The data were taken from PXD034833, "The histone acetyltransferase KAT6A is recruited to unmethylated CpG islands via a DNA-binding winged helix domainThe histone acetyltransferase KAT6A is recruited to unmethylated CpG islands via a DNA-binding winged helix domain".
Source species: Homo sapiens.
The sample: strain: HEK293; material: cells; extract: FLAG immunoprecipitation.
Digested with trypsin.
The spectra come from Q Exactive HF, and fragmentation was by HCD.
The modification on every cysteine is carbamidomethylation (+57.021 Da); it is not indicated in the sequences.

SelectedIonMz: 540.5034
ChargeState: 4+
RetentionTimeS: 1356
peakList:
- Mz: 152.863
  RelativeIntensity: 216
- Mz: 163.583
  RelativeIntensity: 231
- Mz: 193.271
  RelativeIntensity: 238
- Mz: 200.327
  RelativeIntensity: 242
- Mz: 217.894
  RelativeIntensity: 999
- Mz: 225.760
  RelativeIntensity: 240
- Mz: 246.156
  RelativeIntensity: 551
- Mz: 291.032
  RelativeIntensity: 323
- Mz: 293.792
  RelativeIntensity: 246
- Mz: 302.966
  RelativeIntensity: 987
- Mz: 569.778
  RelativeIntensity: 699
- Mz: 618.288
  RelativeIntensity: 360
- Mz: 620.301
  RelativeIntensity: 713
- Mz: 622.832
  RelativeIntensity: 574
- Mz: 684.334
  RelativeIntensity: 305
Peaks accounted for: 246.156 y2 +AR; 569.778 y11++; 620.301 y12++ +T; 684.334 y13++ +Q; 618.288 b6
Suggested sequence: SRTGSESSQTGTSTTSSRN[Deamidated]AR (prob. 0.90)
Elemental formula: C80H139N31O39
Error: -0.1 ppm
Intensity explained: 38%
Taxon: Homo sapiens
Neutral mass: 2157.984 Da
Residues the ladder does not order: S1-E6, G11-N19, A20-R21